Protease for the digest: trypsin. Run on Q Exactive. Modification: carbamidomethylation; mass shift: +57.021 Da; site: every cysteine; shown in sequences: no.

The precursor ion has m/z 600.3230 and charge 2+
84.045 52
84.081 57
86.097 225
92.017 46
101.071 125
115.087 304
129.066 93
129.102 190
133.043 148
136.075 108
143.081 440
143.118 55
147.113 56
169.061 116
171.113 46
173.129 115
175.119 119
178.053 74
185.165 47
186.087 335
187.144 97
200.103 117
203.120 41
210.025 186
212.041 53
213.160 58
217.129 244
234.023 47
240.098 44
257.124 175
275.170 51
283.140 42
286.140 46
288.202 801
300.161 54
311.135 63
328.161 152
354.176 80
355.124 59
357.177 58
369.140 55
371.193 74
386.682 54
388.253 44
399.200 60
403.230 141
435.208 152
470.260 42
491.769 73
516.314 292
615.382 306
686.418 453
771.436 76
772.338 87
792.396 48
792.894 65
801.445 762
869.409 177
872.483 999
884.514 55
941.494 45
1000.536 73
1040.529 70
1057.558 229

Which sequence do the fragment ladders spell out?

Precursor record: m/z 600.3230 | charge 2+ | neutral mass 1198.631 Da.

y series from the C-terminal end, starting value H2O + H+ (19.018):
y1 175.119: +156.101 = R
y2 288.202: +113.083 = L/I
y3 403.230: +115.028 = D
y4 516.314: +113.084 = L/I
y5 615.382: +99.068 = V
y6 686.418: +71.036 = A
y7 801.445: +115.027 = D
y8 872.483: +71.038 = A
y9 1000.536: +128.053 = Q
y10 1057.558: +57.022 = G
MH+ minus the last y ion: 142.08 = tentatively A + A

b-ion series, N-terminus onward, starting at 1.007 (a proton):
b2 143.081: +142.074 = tentatively A + A
b3 200.103: +57.022 = G
b4 328.161: +128.058 = Q
b5 399.200: +71.039 = A

Sequence with mass gaps: (142.074 Da)GQADAVLDLR. L stands for leucine or isoleucine, which have the same mass.

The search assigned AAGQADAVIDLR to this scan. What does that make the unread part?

142.074 Da is AA, whose residues add up to 142.074.
Total: 1198.631 Da calculated, 1198.631 Da from the precursor.

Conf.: 99%
Fragment assignments:
y1 175.12
y2 288.20
y3 403.23
y4 516.31
y5 615.38
y6 686.42
y7 801.45
y8 872.48
y9 1000.54
y10 1057.56
b2 143.08
b3 200.10
b4 328.16
b5 399.20
y9-H2O^2 491.77
y10-NH3 1040.53
b4-NH3 311.14
a2 115.09
int(AG) 129.07
int(AV-CO) 143.12
int(AV) 171.11
int(VI-CO) 185.17
int(GQ) 186.09
int(VI) 213.16
int(AGQ) 257.12
int(DAV) 286.14
int(ADAV) 357.18
Q-NH3 immonium 84.05
L/I immonium 86.10
Q immonium 101.07